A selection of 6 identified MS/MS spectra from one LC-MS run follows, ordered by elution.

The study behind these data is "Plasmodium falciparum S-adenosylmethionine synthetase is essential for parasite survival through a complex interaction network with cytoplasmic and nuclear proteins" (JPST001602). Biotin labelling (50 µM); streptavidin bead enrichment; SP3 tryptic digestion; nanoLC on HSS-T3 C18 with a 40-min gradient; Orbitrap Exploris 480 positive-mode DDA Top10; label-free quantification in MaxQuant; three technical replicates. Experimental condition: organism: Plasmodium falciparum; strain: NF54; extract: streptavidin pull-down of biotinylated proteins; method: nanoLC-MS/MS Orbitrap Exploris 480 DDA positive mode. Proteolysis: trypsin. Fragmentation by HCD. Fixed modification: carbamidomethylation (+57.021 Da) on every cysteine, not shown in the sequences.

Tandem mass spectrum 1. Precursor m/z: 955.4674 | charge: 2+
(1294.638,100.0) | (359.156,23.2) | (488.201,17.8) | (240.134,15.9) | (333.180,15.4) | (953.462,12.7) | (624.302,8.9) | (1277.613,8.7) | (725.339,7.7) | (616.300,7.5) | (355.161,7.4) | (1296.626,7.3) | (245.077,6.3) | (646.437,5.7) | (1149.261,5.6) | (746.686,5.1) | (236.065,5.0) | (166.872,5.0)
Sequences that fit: {"SGVDEKPMIEVTYQGEK": "90%"}
Assigned peaks:
  1294.64 y11
  359.16 b4
  488.20 b5
  333.18 y3
  953.46 y8
  624.30 y5
  1277.61 y11-NH3
  725.34 y6
  616.30 b6
  245.08 int. DE

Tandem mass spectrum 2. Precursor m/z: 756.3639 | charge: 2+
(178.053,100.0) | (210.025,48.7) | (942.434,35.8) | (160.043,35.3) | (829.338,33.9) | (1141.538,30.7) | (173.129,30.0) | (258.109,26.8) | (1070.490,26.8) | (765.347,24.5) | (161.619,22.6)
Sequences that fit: {"EGAIAQLYSEM[Oxidation]AGR": "90%"}
Assigned peaks:
  942.43 y8
  1141.54 y10
  258.11 b3
  1070.49 y9
  765.35 y7-CH4SO

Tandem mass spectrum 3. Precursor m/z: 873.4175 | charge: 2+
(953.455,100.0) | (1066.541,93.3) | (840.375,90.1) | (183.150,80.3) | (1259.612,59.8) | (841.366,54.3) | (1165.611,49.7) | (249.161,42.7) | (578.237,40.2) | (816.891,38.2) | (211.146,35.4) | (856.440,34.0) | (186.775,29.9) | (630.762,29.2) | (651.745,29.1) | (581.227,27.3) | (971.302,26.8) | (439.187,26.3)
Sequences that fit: {"YSNSEVIIYVGCGER": "90%"}
Assigned peaks:
  953.46 y8
  1066.54 y9
  840.38 y7
  1165.61 y10
  578.24 y5
  581.23 b5

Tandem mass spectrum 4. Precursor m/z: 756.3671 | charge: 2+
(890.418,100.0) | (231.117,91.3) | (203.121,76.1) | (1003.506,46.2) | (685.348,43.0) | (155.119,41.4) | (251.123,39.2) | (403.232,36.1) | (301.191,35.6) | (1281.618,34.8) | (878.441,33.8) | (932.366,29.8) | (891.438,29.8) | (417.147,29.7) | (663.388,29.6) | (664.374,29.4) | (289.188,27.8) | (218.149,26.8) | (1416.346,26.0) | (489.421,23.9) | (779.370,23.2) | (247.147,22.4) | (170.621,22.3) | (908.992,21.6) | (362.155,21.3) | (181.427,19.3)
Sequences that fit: {"VMMFIGGADTTSPGK": "90%"}
Assigned peaks:
  890.42 y10
  231.12 b2
  203.12 a2
  1003.51 y11
  301.19 y3
  1281.62 y13
  362.16 b3

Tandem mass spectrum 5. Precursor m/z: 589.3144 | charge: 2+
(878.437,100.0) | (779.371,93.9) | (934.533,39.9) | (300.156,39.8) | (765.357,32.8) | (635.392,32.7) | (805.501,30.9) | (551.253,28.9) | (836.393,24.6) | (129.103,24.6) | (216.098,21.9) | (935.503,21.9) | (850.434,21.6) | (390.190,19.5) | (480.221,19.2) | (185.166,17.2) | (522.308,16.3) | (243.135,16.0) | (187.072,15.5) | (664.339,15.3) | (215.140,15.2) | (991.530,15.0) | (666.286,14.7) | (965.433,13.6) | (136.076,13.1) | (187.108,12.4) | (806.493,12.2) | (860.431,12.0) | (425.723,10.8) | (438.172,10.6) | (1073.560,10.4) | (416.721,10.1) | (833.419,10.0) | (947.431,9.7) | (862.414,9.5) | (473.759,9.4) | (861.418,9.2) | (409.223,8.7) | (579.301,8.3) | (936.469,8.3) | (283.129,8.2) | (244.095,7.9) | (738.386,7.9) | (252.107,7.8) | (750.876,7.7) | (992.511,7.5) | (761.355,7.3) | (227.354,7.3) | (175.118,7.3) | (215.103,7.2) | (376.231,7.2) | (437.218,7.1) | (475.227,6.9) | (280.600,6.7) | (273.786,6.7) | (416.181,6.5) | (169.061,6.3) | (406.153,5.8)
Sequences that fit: {"NEEGILFVTR": "98%"}
Assigned peaks:
  934.53 y8
  635.39 y5
  805.50 y7
  216.10 a2
  522.31 y4
  244.10 b2
  175.12 y1

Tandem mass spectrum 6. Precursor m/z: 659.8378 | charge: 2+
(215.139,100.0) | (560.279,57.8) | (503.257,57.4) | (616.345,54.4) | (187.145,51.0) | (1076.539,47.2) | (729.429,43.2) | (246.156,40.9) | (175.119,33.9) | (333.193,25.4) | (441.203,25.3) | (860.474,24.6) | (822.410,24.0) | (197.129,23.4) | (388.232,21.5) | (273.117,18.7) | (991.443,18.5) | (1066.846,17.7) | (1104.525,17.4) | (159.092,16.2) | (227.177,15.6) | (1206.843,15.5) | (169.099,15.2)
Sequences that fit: {"EIDTMLIDVNR": "99%"}
Assigned peaks:
  215.14 a2
  503.26 y4
  616.35 y5
  1076.54 y9
  729.43 y6
  175.12 y1
  441.20 b4-H2O
  860.47 y7
  388.23 y3
  227.18 int. LI